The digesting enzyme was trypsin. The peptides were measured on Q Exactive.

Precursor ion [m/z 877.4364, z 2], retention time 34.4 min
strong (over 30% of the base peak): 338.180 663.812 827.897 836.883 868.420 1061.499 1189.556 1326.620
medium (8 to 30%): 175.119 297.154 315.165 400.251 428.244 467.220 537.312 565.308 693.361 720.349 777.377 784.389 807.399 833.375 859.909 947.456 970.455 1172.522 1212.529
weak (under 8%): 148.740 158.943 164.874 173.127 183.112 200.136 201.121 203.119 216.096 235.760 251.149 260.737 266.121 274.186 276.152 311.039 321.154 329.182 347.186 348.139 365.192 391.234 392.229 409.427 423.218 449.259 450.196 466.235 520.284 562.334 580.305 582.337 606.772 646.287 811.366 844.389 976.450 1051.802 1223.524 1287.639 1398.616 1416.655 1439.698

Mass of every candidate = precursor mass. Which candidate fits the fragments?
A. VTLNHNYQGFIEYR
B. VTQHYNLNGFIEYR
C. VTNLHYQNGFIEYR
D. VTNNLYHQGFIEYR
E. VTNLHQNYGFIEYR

Answer: E
b and y ions with a match: 15 for A, 12 for B, 18 for C, 13 for D and 22 for E.

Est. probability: 99%
Assignments:
ion	m/z
y9	1189.556
precursor-18^2+	868.420
y10	1326.620
y10^2+	663.812
y8	1061.499
y2	338.180
y13^2+	827.897
y6	784.389
b5	565.308
b3	315.165
y7	947.456
y12^2+	777.377
b6	693.361
a5	537.312
y11^2+	720.349
b3-18	297.154
y9-17	1172.522
y1	175.119
a4	400.251
y3	467.220
b4	428.244
b7	807.399
b8	970.455
b12	1416.655
y4	580.305
internal-TNLH	466.235
y11	1439.698
b11	1287.639
internal-HQ	266.121
internal-TNL	329.182
y2-17	321.154
b2-18	183.112
internal-TN	216.096
internal-LH	251.149
y3-17	450.196
internal-NLH	365.192
a2	173.127
b2	201.121